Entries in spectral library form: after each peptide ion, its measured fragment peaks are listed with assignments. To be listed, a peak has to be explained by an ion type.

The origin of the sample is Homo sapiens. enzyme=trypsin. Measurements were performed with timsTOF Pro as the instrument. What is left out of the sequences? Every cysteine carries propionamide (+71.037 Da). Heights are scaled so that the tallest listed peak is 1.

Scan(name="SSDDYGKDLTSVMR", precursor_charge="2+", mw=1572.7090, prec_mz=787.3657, mass=np.array([306.162,387.109,405.126,475.265,492.260,503.768,540.192,550.185,568.189,585.305,593.308,625.215,642.818,700.334,706.391,743.847,744.350,753.305,778.359,821.418,868.327,949.513,981.409,1006.537,1169.597,1284.617]), height=np.array([0.11,0.05,0.51,0.10,0.23,0.05,0.23,0.10,0.23,0.42,0.52,0.10,0.30,0.47,0.47,0.06,0.07,0.10,0.33,1.00,0.22,0.28,0.06,0.85,0.10,0.04]), ion=["y(2)","b(4)-H2O","b(4)","y(8)^2","y(4)","y(9)^2","a(5)","b(5)-H2O","b(5)","y(10)^2","y(5)","b(6)","y(11)^2","y(12)^2","y(6)","y(13)^2","y(13)^2 iso1","b(7)","precursor-H2O^2","y(7)","b(8)","y(8)","b(9)","y(9)","y(10)","y(11)"])
Chance of being right: 99%

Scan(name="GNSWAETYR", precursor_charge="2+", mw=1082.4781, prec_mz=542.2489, mass=np.array([274.120,321.158,338.184,404.685,421.224,439.231,568.274,621.302,639.312,807.382,825.387,912.421]), height=np.array([0.03,0.09,0.05,0.03,0.04,0.11,0.29,0.05,1.00,0.05,0.37,0.23]), ion=["internal SW","y(2)-NH3","y(2)","y(6)-NH3^2","y(3)-H2O","y(3)","y(4)","y(5)-H2O","y(5)","y(6)-H2O","y(6)","y(7)"])
Chance of being right: 99%

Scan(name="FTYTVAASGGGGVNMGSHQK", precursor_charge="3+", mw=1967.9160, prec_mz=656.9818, mass=np.array([265.120,328.164,394.176,412.233,485.241,495.225,499.261,507.745,513.233,536.257,539.264,556.286,594.293,608.282,643.803,665.328,670.317,679.320,687.328,728.848,779.375,783.358,784.337,801.366,900.431,957.462,1014.478,1054.469,1071.500,1128.518,1215.555,1286.577]), height=np.array([0.32,0.10,0.23,0.24,0.21,0.33,0.27,0.14,0.14,0.07,0.12,0.80,0.08,0.36,0.17,0.08,0.11,0.32,0.49,0.20,0.07,0.08,0.08,1.00,0.10,0.23,0.30,0.09,0.29,0.59,0.27,0.19]), ion=["internal TY","internal GGVN","b(3)-H2O","y(3)","a(4)","b(4)-H2O","y(4)","y(10)^2","b(4)","y(11)^2","y(5)-NH3","y(5)","b(5)-H2O","y(13)^2","y(14)^2","b(6)-H2O","y(15)-H2O^2","y(15)^2","y(6)","y(16)^2","y(17)^2","y(7)-H2O","y(7)-NH3","y(7)","y(8)","y(9)","y(10)","y(11)-NH3","y(11)","y(12)","y(13)","y(14)"])
Chance of being right: 99%

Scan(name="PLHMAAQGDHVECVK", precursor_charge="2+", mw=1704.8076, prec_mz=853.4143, mass=np.array([348.206,420.235,451.254,479.250,532.264,549.265,621.329,748.345,749.396,785.414,844.904,900.424,1138.536,1156.535,1157.566,1358.600]), height=np.array([0.29,0.34,0.17,0.23,0.33,0.44,0.20,1.00,0.18,0.26,0.27,0.22,0.21,0.17,0.25,0.25]), ion=["b(3)","y(3)","a(4)","b(4)","b(5)-H2O","y(4)","b(6)","y(13)^2","b(7)","y(6)","precursor-NH3^2","y(7)","y(10)-H2O","y(10)","b(11)","y(12)"])
Chance of being right: 99%